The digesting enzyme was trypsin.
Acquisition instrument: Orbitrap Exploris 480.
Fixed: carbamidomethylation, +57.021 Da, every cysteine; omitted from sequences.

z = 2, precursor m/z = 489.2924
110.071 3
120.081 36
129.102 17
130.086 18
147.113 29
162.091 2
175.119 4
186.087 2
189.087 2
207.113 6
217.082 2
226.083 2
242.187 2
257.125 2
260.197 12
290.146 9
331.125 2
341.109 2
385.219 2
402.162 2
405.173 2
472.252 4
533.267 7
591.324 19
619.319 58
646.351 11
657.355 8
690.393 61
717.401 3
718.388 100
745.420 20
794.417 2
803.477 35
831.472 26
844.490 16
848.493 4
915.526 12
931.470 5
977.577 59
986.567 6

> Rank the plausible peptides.
LRDSFVIK - confident

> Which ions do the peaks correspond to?
| m/z | ion |
|---|---|
| 147.113 | y1 |
| 260.197 | y2 |
| 385.219 | b3 |
| 472.252 | b4 |
| 619.319 | b5 |
| 718.388 | b6 |
| 831.472 | b7 |
| 129.102 | y1-H2O |
| 130.086 | y1-NH3 |
| 242.187 | y2-H2O |
| 591.324 | a5 |
| 690.393 | a6 |
| 803.477 | a7 |
| 977.577 | p |
| 120.081 | imm F |
Further peaks fit a co-eluting peptide: FSENAAVVIKDDR/3 at m/z 488.59, with y1 175.119, y2 290.146, y3 405.173, y4 533.267, y5 646.351, y6 745.420, y7 844.490, y8 915.526, y9 986.567